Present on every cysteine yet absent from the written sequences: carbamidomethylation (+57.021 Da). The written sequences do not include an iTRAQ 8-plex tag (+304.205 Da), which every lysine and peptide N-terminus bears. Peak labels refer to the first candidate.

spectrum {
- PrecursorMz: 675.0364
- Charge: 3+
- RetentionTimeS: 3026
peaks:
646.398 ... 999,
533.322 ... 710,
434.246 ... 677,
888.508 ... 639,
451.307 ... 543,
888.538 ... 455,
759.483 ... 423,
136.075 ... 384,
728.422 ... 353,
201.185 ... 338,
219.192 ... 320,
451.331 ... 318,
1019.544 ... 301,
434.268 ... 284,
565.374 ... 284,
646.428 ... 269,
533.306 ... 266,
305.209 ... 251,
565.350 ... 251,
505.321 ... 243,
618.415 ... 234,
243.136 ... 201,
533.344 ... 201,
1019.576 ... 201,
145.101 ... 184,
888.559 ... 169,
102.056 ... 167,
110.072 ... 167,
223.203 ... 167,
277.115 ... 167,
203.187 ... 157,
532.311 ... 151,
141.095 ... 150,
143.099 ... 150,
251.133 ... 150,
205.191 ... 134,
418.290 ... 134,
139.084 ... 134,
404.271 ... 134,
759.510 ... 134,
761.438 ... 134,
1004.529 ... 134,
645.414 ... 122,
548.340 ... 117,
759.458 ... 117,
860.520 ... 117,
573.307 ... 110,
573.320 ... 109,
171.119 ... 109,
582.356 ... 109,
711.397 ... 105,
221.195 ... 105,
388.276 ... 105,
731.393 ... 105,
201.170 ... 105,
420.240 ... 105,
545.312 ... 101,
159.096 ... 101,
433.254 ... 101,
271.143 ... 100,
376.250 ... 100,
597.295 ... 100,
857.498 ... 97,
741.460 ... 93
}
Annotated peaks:
ion	m/z
y3	728.422
y5	1004.529
b2	533.322
b3	646.398
b4	759.483
b5	888.538
b6	1019.576
y2-NH3	548.340
y3-NH3	711.397
y4-H2O 2+	420.240
a2	505.321
a3	618.415
imm. E	102.056
imm. Y	136.075
cleaved tag	305.209
Likeliest peptide: EVLLEMFEYNK, 99%
Modified residues: only the fixed ones | Molecular formula: C79[13C]14H147N19[15N]2O26S | Error: -4.1 ppm | Bonds covered: 6 of 10 | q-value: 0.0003 | Protein match: threonine--tRNA ligase (TARS3, A0ABI7WEL2) | Species: Felis catus | Precursor neutral mass: 2022.087 Da

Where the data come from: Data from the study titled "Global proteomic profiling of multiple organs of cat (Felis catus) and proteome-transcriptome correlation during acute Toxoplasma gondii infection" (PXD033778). organism=Felis catus. Recorded for this sample: time: 7 days post-infection. Protease for the digest: trypsin. Measured on TripleTOF 5600.